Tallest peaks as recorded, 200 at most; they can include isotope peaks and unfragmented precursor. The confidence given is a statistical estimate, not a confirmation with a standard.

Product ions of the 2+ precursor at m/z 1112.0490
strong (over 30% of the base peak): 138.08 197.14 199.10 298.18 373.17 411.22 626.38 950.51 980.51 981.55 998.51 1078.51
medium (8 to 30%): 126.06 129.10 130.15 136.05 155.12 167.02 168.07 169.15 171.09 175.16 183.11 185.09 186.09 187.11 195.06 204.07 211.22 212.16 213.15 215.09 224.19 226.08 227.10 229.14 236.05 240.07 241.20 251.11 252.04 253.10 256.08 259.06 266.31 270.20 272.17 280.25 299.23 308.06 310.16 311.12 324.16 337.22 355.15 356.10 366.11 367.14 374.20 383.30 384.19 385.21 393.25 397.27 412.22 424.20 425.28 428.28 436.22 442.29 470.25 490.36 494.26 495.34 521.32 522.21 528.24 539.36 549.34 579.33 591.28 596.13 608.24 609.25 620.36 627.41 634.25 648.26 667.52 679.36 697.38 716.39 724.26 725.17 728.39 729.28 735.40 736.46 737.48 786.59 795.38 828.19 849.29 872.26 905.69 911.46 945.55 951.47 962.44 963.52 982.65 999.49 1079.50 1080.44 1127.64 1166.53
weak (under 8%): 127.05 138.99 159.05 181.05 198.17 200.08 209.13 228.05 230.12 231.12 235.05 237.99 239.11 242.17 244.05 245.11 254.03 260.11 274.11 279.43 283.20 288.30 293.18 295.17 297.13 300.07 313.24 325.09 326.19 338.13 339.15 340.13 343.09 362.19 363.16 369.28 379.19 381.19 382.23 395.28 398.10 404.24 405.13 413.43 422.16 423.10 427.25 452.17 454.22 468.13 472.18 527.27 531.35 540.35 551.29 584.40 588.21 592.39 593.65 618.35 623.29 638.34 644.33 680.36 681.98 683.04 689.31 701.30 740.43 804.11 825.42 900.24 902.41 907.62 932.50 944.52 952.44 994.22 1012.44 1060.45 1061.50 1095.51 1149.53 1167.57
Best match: TPVLPSGPPIADPWAPSS[+79.9663]PTR - high, 90%
Modifications: phosphorylation on S18
Elemental formula: C98H152N25O32P
Monoisotopic mass: 2222.0773 Da
Precursor mass error: +2.8 ppm
Explained intensity: 29%
Cleavages seen: 8 of 20
Source protein: Epsin-3 (Epn3, Q91W69)
Organism: Mus musculus
Stretches of unproven order: T1-P2, P5-D12, P13-W14, P16-S18, P19-T20
Fragment assignments: {"159.05": "immonium W", "171.09": "a2", "175.16": "y1", "181.05": "b2-18", "199.10": "b2", "270.20": "a3", "280.25": "b3-18", "298.18": "b3", "373.17": "y3", "374.20": "y3 13C", "383.30": "a4", "393.25": "b4-18", "411.22": "b4", "442.29": "y4-98", "490.36": "b5-18", "626.38": "y6-98", "627.41": "y6-98 13C", "697.38": "y7-98", "724.26": "y6", "795.38": "y7", "980.51": "y9-98", "981.55": "y9-98 13C", "1060.45": "y9-18", "1078.51": "y9", "1079.50": "y9 13C", "1095.51": "y10-98", "1127.64": "b12-18", "1166.53": "y11-98", "1167.57": "y11-98 13C"}

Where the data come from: The sample originates from Mus musculus. The peptides were measured on Orbitrap Fusion Lumos. Fragment tolerance: 0.5 m/z.